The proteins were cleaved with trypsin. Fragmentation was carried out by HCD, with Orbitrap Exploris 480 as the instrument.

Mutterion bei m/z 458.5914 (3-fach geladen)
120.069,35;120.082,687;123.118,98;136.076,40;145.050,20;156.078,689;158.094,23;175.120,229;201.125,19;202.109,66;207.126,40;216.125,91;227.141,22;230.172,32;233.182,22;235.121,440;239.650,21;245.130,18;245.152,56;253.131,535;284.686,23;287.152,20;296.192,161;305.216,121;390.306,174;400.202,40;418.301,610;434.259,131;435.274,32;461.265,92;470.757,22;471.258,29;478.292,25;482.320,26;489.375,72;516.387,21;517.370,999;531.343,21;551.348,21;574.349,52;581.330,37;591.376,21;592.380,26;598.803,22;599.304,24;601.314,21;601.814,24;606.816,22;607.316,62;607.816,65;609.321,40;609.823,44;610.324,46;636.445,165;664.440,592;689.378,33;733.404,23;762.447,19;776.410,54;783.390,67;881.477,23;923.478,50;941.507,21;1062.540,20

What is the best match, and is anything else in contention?
1) (tmtpro)-EFSDIFRR	0.99

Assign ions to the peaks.
175.120 y1, 478.292 y3, 239.650 y3++, 591.376 y4, 296.192 y4++, 470.757 y7++, 434.259 b1, 581.330 b2, 783.390 b4, 158.094 y1-NH3, 461.265 y3-NH3, 574.349 y4-NH3, 689.378 y5-NH3, 776.410 y6-NH3, 923.478 y7-NH3, 120.082 imm F, 305.216 tag ion

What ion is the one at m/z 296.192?
That peak, m/z 296.192, is y4++: the last 4 residues (IFRR), charge 2+.

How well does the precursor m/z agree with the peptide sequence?
The error is +7.3 ppm relative to the theoretical m/z of 458.5881.

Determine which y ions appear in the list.
y1, y3, y4 and y7.